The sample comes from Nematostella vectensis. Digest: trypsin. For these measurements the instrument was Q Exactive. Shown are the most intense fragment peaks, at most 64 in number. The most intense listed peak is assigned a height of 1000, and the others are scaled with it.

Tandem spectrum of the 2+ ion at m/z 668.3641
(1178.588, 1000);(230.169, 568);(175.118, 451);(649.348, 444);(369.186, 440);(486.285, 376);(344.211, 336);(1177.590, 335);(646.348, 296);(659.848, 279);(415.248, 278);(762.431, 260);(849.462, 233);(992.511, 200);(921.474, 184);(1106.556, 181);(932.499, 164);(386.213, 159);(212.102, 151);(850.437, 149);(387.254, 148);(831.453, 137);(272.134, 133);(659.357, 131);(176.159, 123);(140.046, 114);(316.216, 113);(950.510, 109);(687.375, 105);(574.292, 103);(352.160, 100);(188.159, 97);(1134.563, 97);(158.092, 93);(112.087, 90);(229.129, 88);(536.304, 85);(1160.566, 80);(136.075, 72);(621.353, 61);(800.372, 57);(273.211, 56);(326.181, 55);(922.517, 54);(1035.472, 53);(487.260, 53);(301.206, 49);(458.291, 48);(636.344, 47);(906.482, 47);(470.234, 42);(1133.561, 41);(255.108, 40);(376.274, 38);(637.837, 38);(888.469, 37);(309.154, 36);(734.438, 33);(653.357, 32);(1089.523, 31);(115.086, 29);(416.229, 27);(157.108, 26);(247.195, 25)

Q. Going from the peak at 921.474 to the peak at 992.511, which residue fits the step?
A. A residue mass of 71.037, that of alanine (A), matches the observed gap of 71.037.

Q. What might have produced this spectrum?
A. [TMT6plex]-NAAYLSTPNR - confident

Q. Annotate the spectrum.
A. 230.17 is tag ion, 175.12 is y1, 649.35 is b4, 369.19 is y3-17, 486.29 is b3, 344.21 is b1, 659.85 is parent-17(2+), 415.25 is b2, 762.43 is b5, 849.46 is b6, 992.51 is y9, 921.47 is y8, 932.50 is b7-18, 386.21 is y3, 212.10 is internal PN, 850.44 is y7, 387.25 is a2, 831.45 is b6-18, 272.13 is y2-17, 659.36 is parent-18(2+), 316.22 is a1, 950.51 is b7, 687.38 is y6, 574.29 is y5, 158.09 is y1-17, 112.09 is immonium R-17, 136.08 is immonium Y, 621.35 is a4, 922.52 is a7, 487.26 is y4, 458.29 is a3, 470.23 is y4-17, 734.44 is a5, 157.11 is y1-18

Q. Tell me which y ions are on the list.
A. y1, y3, y4, y5, y6, y7, y8 and y9.